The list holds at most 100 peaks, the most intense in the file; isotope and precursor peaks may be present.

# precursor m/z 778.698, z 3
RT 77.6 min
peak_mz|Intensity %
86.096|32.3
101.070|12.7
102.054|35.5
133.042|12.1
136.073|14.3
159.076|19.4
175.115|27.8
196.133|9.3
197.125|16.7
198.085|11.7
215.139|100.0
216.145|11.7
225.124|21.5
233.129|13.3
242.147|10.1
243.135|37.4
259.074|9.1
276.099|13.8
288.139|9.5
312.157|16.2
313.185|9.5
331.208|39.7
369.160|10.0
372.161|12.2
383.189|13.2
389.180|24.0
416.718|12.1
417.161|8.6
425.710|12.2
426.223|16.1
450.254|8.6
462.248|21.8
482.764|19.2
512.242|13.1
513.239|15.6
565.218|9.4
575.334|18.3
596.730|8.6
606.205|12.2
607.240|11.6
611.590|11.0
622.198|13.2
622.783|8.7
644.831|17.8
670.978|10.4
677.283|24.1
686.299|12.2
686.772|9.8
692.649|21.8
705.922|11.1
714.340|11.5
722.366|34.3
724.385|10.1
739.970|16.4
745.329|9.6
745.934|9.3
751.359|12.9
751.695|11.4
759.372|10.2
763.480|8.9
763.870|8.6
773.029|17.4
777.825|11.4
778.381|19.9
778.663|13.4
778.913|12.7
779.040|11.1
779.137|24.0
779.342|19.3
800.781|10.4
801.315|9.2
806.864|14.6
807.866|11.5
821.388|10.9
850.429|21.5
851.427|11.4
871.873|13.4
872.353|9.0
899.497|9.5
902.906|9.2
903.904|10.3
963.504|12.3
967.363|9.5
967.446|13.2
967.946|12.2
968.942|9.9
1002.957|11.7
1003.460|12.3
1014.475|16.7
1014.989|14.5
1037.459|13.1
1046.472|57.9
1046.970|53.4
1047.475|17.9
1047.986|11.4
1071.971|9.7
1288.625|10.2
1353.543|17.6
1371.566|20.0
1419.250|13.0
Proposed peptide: ELSAEYDRDYEIQM[Oxidation]LMGVR (confidence 99%)
Modified residues: oxidation on M14
Elemental formula: C99H156N26O35S2
Explained intensity: 58%
Measured neutral mass: 2333.072 Da
Stretches of unproven order: E1-L2, R8-E11, G17-V18
Ion assignments:
86.096  immonium L/I
101.070  immonium Q
102.054  a1+
136.073  immonium Y
159.076  int SA
175.115  y1+
215.139  a2+
216.145  a2+ isotope
225.124  b2-H2O+
242.147  int IQ
243.135  b2+
276.099  int QM[Oxidation]
288.139  int MGV
312.157  b3-H2O+
331.208  y3+
383.189  b4-H2O+
425.710  y7++
462.248  y4+
512.242  b5-H2O+
575.334  y5+
677.283  b11-H2O++
686.299  b11++
722.366  y6+
763.870  y12++
773.029  precursor-NH3+++
806.864  b13++
821.388  y13++
850.429  y7+
851.427  y7+ isotope
871.873  b14-NH3++
902.906  y14++
963.504  y8+
967.446  y15++
967.946  y15++ isotope
1002.957  y16++
1003.460  y16++ isotope
1014.475  y17-CH4SO++
1037.459  y17-H2O++
1046.472  y17++
1046.970  y17++ isotope
1047.475  y17++ 2nd isotope
1047.986  y17++ 3rd isotope
1071.971  b18-NH3++
1353.543  b11-H2O+
1371.566  b11+

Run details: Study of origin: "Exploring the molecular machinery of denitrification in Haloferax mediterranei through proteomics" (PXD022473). Organism of origin: Haloferax mediterranei ATCC 33500. Recorded for this sample: strain: R-4 (ATCC 33500); material: membrane fraction (detergent micelles); genotype: wild type; treatment: anaerobic with 50 mM nitrate (denitrifying); time: 6 days anaerobic incubation; medium: 20% salt water with 0.5% yeast extract; extract: Triton X-100 solubilised membrane proteins; method: reversed-phase peptide LC, positive ESI QTOF, Auto MS/MS. Digest: trypsin. Which fragmentation method? CID.